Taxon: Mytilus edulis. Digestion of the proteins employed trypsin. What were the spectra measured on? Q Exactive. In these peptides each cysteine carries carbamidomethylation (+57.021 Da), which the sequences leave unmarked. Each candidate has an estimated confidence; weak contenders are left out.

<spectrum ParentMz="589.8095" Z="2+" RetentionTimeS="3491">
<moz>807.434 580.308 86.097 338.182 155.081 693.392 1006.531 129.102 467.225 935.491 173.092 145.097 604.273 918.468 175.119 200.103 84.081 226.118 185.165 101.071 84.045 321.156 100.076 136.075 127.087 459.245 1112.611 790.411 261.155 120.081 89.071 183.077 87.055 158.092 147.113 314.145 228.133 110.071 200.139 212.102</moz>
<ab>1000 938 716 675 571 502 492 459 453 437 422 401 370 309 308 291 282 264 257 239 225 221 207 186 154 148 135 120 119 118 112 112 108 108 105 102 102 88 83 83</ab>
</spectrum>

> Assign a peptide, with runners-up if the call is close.
ATAQNIIEYR (high)

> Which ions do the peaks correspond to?
84.045 is imm E-H2O | 86.097 is imm L/I | 87.055 is imm N | 101.071 is imm Q | 136.075 is imm Y | 145.097 is a2 | 155.081 is b2-H2O | 158.092 is y1-NH3 | 173.092 is b2 | 175.119 is y1 | 200.103 is internal AQ | 200.139 is internal NI-CO | 226.118 is b3-H2O | 228.133 is internal NI | 314.145 is internal AQN | 321.156 is y2-NH3 | 338.182 is y2 | 459.245 is y7-H2O++ | 467.225 is y3 | 580.308 is y4 | 693.392 is y5 | 790.411 is y6-NH3 | 807.434 is y6 | 918.468 is y7-NH3 | 935.491 is y7 | 1006.531 is y8

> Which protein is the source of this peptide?
Endonuclease/exonuclease/phosphatase family domain-containing protein 1 (MEDL_10764, A0A8S3QGN7), residues 65 to 74.

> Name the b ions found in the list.
b2.